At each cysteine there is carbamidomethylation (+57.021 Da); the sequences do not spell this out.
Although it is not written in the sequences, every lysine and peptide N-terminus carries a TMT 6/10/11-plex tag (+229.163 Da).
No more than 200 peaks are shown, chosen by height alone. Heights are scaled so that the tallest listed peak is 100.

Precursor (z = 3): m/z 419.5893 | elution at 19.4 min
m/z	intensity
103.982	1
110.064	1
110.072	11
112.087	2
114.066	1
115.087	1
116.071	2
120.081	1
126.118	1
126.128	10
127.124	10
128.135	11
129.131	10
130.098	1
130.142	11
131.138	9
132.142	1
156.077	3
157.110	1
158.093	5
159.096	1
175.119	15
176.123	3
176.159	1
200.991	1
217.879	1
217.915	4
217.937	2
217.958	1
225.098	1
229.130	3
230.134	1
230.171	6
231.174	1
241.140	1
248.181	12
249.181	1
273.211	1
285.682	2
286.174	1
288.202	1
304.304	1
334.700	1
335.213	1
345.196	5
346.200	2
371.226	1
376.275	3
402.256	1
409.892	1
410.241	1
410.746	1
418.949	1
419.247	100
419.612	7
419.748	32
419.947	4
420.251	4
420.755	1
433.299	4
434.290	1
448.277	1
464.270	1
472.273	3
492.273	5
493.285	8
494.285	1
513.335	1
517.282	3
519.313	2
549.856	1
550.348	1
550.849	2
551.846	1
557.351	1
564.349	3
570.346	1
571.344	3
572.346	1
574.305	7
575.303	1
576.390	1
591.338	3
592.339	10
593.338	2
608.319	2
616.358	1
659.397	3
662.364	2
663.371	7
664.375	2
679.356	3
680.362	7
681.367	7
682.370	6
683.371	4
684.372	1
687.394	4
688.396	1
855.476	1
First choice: FAAPAHGK
P(correct): 0.98
Elemental formula: C53[13C]8H95N13[15N]2O13; Monoisotopic mass: 1255.7443 Da; Bond coverage: 6 of 7; Protein: RING finger protein 150 (Rnf150, D3ZV56); Residues: 107-114; Species: Rattus norvegicus; Measured neutral mass: 1255.746 Da
Peak assignments: 376.275 is y1, 433.299 is y2, 570.346 is y3, 285.682 is y3^2, 448.277 is b2, 519.313 is b3, 616.358 is b4, 687.394 is b5, 110.072 is immonium H, 120.081 is immonium F, 230.171 is whole tag, 126.118 is reporter ion, 126.128 is reporter ion, 127.124 is reporter ion, 128.135 is reporter ion, 129.131 is reporter ion, 130.142 is reporter ion, 131.138 is reporter ion, 132.142 is reporter ion iso1, 231.174 is whole tag iso1, 688.396 is b5 iso1

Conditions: The sample is from Rattus norvegicus. For digestion, trypsin was used. The fragmentation method was HCD, and the measurements were made on Q Exactive HF.